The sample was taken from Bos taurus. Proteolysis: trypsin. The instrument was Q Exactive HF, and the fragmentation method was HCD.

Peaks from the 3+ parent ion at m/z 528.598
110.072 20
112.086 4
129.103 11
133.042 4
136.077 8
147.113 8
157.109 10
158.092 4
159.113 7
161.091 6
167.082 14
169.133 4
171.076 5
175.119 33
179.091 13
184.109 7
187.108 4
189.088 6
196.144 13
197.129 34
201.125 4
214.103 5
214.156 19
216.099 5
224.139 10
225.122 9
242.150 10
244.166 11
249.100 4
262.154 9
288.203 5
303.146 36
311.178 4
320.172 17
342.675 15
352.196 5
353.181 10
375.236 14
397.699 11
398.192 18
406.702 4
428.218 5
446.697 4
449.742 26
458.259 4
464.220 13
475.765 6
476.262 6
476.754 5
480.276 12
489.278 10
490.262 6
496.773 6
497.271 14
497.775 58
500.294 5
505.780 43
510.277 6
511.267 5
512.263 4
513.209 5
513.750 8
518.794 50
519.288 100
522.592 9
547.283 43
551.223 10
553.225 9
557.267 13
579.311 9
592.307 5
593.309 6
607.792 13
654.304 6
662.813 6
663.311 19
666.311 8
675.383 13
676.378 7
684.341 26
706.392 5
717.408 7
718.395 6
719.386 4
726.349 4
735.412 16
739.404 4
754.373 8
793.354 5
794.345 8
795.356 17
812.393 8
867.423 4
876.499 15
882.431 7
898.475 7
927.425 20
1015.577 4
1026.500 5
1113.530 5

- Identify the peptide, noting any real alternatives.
  QLQTSVDQHGDSLR (99%)

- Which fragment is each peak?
  imm. H = 110.072; imm. R-NH3 = 112.086; y1-H2O = 157.109; y1-NH3 = 158.092; y1 = 175.119; a2 = 214.156; b2-H2O = 224.139; b2-NH3 = 225.122; b2 = 242.150; y2 = 288.203; y6(2+) = 342.675; b3-H2O = 352.196; b3-NH3 = 353.181; y3 = 375.236; y7-H2O(2+) = 397.699; y7-NH3(2+) = 398.192; y7(2+) = 406.702; y8(2+) = 464.220; y4 = 490.262; y9(2+) = 513.750; prec-H2O(3+) = 522.592; y5 = 547.283; y10(2+) = 557.267; y11(2+) = 607.792; y12-H2O(2+) = 662.813; y12-NH3(2+) = 663.311; y6 = 684.341; b7-H2O = 754.373; y7 = 812.393; b8-H2O = 882.431; y8 = 927.425; y9 = 1026.500; y10 = 1113.530

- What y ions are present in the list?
  y1, y2, y3, y4, y5, y6, y7, y8, y9, y10 and y11.